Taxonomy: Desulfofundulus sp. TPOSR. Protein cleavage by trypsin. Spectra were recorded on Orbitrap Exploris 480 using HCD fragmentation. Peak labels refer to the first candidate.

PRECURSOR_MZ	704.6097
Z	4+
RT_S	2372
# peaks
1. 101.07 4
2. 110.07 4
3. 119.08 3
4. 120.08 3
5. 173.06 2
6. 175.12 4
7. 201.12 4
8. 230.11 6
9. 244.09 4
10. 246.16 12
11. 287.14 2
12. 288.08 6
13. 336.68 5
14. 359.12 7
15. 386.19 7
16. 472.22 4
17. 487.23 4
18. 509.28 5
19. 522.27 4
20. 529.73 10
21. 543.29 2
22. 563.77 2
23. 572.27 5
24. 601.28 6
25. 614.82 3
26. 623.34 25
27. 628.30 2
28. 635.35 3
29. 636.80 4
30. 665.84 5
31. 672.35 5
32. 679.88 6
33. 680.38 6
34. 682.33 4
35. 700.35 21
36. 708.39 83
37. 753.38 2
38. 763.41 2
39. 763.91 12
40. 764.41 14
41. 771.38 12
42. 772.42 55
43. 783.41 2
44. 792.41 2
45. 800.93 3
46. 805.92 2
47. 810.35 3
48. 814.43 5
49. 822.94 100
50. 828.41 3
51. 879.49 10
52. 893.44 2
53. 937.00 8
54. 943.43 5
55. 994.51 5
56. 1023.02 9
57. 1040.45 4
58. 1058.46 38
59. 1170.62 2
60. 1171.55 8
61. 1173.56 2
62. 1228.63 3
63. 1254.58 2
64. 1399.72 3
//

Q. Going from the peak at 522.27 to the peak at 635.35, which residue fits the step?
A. Measured gap 113.08 versus residue mass 113.08: a match to leucine or isoleucine (L/I).

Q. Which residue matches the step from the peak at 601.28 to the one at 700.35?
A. For a gap of 99.07, the match is valine (V), with residue mass 99.07.

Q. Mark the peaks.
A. y1 = 175.12; y2 = 246.16; y4 = 522.27; y5 = 635.35; y7 = 893.44; y10(2+) = 623.34; y11(2+) = 679.88; y12(2+) = 708.39; y13(2+) = 772.42; y14(2+) = 822.94; y15(2+) = 879.49; y16(2+) = 937.00; y17(2+) = 994.51; y18(2+) = 1023.02; b3 = 386.19; b4 = 487.23; b6 = 601.28; b7 = 700.35; b8 = 771.38; b9 = 828.41; b10 = 943.43; b10(2+) = 472.22; b11 = 1058.46; b11(2+) = 529.73; b12 = 1171.55; b13(2+) = 636.80; y10-NH3 = 1228.63; y10-NH3(2+) = 614.82; y13-H2O(2+) = 763.41; y13-NH3(2+) = 763.91; y14-NH3(2+) = 814.43; b7-H2O = 682.33; b8-H2O = 753.38; b11-H2O = 1040.45; b13-H2O = 1254.58; a7 = 672.35; int GD = 173.06; int TQ = 230.11; int AGD = 244.09; int TQG = 287.14; int GDD = 288.08; int AGDD = 359.12; Q immonium = 101.07; H immonium = 110.07; F immonium = 120.08; y11(2+) iso1 = 680.38; y13-NH3(2+) iso1 = 764.41

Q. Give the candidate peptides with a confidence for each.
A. TFHTGGVAGDDITQGLPRVEELFEAR
Confidence: firm